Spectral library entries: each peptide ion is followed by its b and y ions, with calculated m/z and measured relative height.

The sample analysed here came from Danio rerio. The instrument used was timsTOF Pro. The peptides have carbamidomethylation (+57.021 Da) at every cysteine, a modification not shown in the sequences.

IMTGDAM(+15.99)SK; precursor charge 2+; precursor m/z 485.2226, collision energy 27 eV
	234.1448,47 = y2
	245.1318,31 = b2
	346.1795,34 = b3
	381.1802,100 = y3
	452.2173,31 = y4
	567.2443,26 = y5
	589.2650,56 = b6
	624.2657,36 = y6
	725.3134,89 = y7
	736.3004,48 = b7
	856.3539,22 = y8

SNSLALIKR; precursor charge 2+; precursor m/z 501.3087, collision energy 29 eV
	202.0822,21 = b2
	289.1143,30 = b3
	303.2139,18 = y2
	402.1983,36 = b4
	416.2980,26 = y3
	473.2354,41 = b5
	529.3820,100 = y4
	586.3195,9 = b6
	600.4191,86 = y5
	713.5032,19 = y6
	800.5353,31 = y7
	914.5782,9 = y8

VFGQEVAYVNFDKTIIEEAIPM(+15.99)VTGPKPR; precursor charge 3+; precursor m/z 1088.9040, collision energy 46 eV
	247.1441,47 = b2
	304.1656,11 = b3
	328.1979,58 = y6++
	400.2667,8 = y3
	432.2242,29 = b4
	451.2498,38 = y8++
	499.7762,100 = y9++
	554.3409,14 = y5
	556.3182,8 = y10++
	561.2667,58 = b5
	591.8368,31 = y11++
	655.3886,25 = y6
	656.3581,28 = y12++
	660.3351,8 = b6
	731.3723,38 = b7
	754.4570,61 = y7
	799.8961,47 = b14++
	833.9634,45 = y15++
	856.4381,21 = b15++
	894.4356,35 = b8
	948.5348,42 = y17++
	993.5040,17 = b9
	998.5452,57 = y9
	1006.0483,23 = y18++
	1042.0227,36 = b18++
	1077.5413,37 = b19++
	1079.5825,22 = y19++
	1111.6293,20 = y10
	1481.2732,35 = y26++

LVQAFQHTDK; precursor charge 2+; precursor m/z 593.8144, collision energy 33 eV
	213.1598,6 = b2
	262.1397,20 = y2
	341.2183,28 = b3
	363.1874,43 = y3
	412.2554,20 = b4
	500.2463,94 = y4
	559.3239,6 = b5
	628.3049,35 = y5
	687.3824,3 = b6
	775.3734,71 = y6
	824.4413,12 = b7
	846.4105,100 = y7
	974.4690,32 = y8
	1040.5160,5 = b9
	1073.5375,6 = y9

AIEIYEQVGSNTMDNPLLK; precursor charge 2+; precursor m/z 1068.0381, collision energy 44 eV
	314.1711,8 = b3
	373.2809,21 = y3
	427.2551,100 = b4
	470.3337,54 = y4
	584.3766,58 = y5
	590.3184,42 = b5
	699.4036,22 = y6
	719.3610,25 = b6
	830.4440,18 = y7
	847.4196,19 = b7
	931.4918,23 = y8
	946.4880,35 = b8
	1003.5095,46 = b9
	1045.5347,29 = y9
	1090.5415,27 = b10
	1132.5667,18 = y10
	1189.5881,46 = y11
	1204.5845,24 = b11
	1288.6566,43 = y12
	1416.7151,10 = y13

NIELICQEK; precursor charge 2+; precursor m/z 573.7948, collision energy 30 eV
	276.1554,49 = y2
	357.1768,76 = b3
	404.2140,25 = y3
	470.2609,15 = b4
	564.2446,56 = y4
	677.3287,100 = y5
	790.4128,62 = y6
	871.4342,12 = b7
	919.4553,36 = y7

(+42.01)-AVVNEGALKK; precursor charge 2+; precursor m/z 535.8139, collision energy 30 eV
	213.1234,12 = b2
	275.2078,28 = y2
	312.1918,12 = b3
	388.2918,56 = y3
	426.2347,15 = b4
	459.3289,10 = y4
	516.3504,41 = y5
	555.2773,17 = b5
	612.2988,13 = b6
	645.3930,44 = y6
	683.3359,11 = b7
	759.4359,100 = y7
	796.4199,6 = b8
	858.5043,60 = y8
	957.5728,11 = y9

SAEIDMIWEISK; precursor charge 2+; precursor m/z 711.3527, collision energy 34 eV
	476.2715,55 = y4
	516.2300,58 = b5
	647.2705,14 = b6
	662.3508,100 = y5
	760.3546,47 = b7
	906.4753,12 = y7
	1021.5023,44 = y8
	1134.5863,47 = y9
	1263.6289,32 = y10